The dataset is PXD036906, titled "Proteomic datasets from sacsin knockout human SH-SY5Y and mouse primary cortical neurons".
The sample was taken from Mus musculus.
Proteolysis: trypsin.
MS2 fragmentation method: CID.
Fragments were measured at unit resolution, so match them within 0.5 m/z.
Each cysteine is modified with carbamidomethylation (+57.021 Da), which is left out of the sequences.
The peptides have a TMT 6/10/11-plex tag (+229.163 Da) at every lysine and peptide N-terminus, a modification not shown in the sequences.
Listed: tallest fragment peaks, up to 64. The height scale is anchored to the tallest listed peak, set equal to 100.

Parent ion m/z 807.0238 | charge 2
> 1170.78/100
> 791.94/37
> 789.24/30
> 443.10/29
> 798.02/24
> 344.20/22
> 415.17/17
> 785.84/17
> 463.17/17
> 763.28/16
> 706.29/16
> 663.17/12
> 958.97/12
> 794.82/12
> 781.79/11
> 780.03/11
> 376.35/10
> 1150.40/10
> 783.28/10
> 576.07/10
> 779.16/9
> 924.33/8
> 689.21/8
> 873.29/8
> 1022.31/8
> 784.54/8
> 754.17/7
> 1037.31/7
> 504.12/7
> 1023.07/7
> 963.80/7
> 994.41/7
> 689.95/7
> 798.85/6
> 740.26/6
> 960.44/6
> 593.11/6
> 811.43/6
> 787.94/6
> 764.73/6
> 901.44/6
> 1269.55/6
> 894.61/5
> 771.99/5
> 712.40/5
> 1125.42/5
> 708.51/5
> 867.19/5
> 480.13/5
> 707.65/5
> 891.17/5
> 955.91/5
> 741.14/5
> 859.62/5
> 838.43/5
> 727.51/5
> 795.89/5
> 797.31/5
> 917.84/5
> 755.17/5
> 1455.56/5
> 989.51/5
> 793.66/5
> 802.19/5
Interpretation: NVPSLAILLSK, probability 99%
Modifications: only the fixed ones
Molecular formula: C69[13C]8H135N15[15N]2O19
Calculated mass: 1612.0329 Da
Matched intensity: 44%
Source protein: Ribonuclease P protein subunit p25 (Rpp25, Q91WE3)
Residues: 131-141
Organism: Mus musculus
Order not shown by the fragments: P3-L5
Fragment ions: b1 = 344.20 | y1 = 376.35 | a2 = 415.17 | b2 = 443.10 | y2 = 463.17 | y3 = 576.07 | y4 = 689.21 | b5 = 740.26 | a6 = 783.28 | precursor-H2O^2+ = 798.02 | b6 = 811.43 | y6 = 873.29 | b7 = 924.33 | b8 = 1037.31 | b9 = 1150.40 | y9 = 1170.78 | y10 = 1269.55